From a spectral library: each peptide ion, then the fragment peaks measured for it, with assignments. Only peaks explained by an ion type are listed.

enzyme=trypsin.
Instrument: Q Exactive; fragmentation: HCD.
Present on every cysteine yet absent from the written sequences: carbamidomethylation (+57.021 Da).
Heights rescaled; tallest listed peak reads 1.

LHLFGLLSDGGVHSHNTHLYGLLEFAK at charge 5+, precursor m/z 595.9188
215.14=0.07 int. LE-CO
218.15=0.17 y2
219.11=0.10 int. FA
223.16=0.12 a2
225.10=0.06 int. HS
243.13=0.07 int. LE
251.15=0.50 b2
317.11=0.07 int. SDGG
318.18=0.07 int. LFG
364.23=0.24 b3
365.22=0.19 y3
455.24=0.06 int. HLFG
494.26=0.10 y4
540.33=0.15 a5
568.32=0.62 b5
589.64=0.07 y15+++
589.97=0.09 y15+++ M+1
607.35=0.09 y5
653.41=0.26 a6
660.67=0.21 y18+++
661.01=0.28 y18+++ M+1
681.41=1.00 b6
699.02=0.12 y19+++
699.35=0.28 y19+++ M+1
728.03=0.34 y20+++
728.36=0.70 y20+++ M+1
765.72=0.07 y21+++
777.45=0.27 y7
794.49=0.10 b7
815.42=0.11 y14++
883.95=0.11 y15++
884.45=0.14 b17-H2O++
940.51=0.43 y8
1053.60=0.19 y9
Certainty: 0.99

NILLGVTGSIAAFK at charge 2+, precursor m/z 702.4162
120.08=0.40 F immonium
129.10=0.21 y1-H2O
130.09=0.09 y1-NH3
143.12=0.03 int. LG-CO
147.11=0.16 y1
157.10=0.07 int. GV
157.13=0.03 int. IA-CO
171.11=0.03 int. LG
173.13=0.05 int. VT-CO
183.11=0.11 int. VT-H2O
185.13=0.04 int. IA
199.18=0.16 int. IL-CO
200.14=1.00 a2
201.12=0.08 int. VT
227.17=0.14 int. IL
228.13=0.75 b2
240.13=0.04 int. GVT-H2O
258.14=0.05 int. GVT
284.20=0.05 int. LLG
294.18=0.08 y2
313.22=0.03 a3
323.21=0.04 b3-H2O
324.19=0.02 b3-NH3
341.22=0.37 b3
365.22=0.07 y3
436.25=0.12 y4
549.34=0.02 y5
693.39=0.06 y7
794.44=0.13 y8
893.51=0.04 y9
950.53=0.23 y10
1063.61=0.12 y11
1176.70=0.05 y12
1177.70=0.06 y12 M+1
Certainty: 0.99